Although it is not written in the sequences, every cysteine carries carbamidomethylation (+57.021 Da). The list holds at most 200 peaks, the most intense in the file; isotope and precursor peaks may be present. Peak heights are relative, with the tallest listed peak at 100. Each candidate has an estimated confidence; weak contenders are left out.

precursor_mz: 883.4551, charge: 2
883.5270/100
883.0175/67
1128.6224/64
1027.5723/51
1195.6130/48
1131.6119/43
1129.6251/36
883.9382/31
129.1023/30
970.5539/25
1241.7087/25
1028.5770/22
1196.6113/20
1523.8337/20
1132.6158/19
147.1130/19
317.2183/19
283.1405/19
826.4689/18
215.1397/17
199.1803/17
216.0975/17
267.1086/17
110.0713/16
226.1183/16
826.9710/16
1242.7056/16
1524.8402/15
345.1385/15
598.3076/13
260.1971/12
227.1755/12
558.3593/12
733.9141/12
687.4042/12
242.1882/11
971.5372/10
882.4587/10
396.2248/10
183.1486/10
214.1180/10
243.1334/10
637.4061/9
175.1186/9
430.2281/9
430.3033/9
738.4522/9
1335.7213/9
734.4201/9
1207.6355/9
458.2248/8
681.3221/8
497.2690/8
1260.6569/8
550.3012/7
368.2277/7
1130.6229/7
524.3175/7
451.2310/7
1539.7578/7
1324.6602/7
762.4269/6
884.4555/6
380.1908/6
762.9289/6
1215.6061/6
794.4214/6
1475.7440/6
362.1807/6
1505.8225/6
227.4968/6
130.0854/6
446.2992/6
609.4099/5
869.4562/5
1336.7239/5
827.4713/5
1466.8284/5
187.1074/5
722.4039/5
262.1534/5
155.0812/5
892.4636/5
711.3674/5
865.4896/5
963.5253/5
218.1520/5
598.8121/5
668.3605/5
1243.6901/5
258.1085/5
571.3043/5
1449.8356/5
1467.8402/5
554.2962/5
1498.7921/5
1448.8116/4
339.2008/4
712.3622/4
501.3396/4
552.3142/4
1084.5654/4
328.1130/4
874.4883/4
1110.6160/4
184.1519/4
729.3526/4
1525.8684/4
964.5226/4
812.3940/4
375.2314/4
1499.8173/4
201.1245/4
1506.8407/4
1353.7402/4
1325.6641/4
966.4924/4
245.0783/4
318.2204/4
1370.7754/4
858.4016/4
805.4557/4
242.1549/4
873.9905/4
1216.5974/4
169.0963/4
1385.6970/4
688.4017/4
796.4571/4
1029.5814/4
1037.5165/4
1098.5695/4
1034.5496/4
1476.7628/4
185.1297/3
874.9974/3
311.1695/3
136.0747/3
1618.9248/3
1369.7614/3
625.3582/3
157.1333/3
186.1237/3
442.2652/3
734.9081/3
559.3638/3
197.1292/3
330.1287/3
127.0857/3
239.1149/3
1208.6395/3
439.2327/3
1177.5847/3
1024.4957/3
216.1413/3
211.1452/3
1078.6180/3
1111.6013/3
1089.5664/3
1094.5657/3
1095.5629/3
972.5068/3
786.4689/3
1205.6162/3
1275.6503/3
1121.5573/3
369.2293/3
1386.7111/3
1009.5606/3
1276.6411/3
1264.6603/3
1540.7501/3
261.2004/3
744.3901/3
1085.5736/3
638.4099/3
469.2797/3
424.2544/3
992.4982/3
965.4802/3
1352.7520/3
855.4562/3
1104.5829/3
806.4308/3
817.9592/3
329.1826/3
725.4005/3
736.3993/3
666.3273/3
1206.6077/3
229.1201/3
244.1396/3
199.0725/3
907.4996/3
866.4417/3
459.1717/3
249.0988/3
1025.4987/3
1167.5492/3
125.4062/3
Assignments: 147.1130: y1 +K, 218.1520: y2 +A, 430.2281: y4 +PD, 729.3526: y8, 858.4016: y9 +E, 1084.5654: y11 +LL, 1215.6061: y12 +M, 1385.6970: y14 +AV, 1498.7921: y15 +I, 267.1086: b2 +HE, 380.1908: b3 +I, 451.2310: b4 +A, 550.3012: b5 +V, 794.4214: b7 +ML, 907.4996: b8 +L, 129.1023: y1-H2O, 130.0854: y1-NH3, 201.1245: y2-NH3, 249.0988: b2-H2O, 362.1807: b3-H2O, 239.1149: a2, 110.0713: H immonium, 1085.5736: y11 isotope, 1386.7111: y14 isotope
Putative peptide: HEIAVMLLEGGANPDAK picked at isotope +1
P(correct): 0.90
Mods: none
Molecular formula: C76H125N21O25S
Theoretical neutral mass: 1763.8876 Da
Explained intensity: 11%
Bonds covered: 11 of 16
Neutral mass: 1764.896 Da (M+1 peak)
Order not shown by the fragments: H1-E2, G10-N13, P14-D15
Another precursor seems to contribute: LKGPQITGPSVEGALGLK (2+, m/z 883.01): 242.1882: b2, 260.1971: y2, 317.2183: y3, 430.3033: y4, 501.3396: y5, 524.3175: b5, 558.3593: y6, 637.4061: b6, 687.4042: y7, 738.4522: b7, 786.4689: y8, 970.5539: y10, 1027.5723: y11, 1128.6224: y12, 1241.7087: y13, 1335.7213: b14, 1369.7614: y14, 1448.8116: b15, 1466.8284: y15, 1618.9248: b17

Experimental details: This one is from Bos taurus. Sample conditions: strain: Holstein; material: rumen epithelium. Digestion was done with trypsin. Spectra were acquired by HCD fragmentation; the instrument was Q Exactive HF.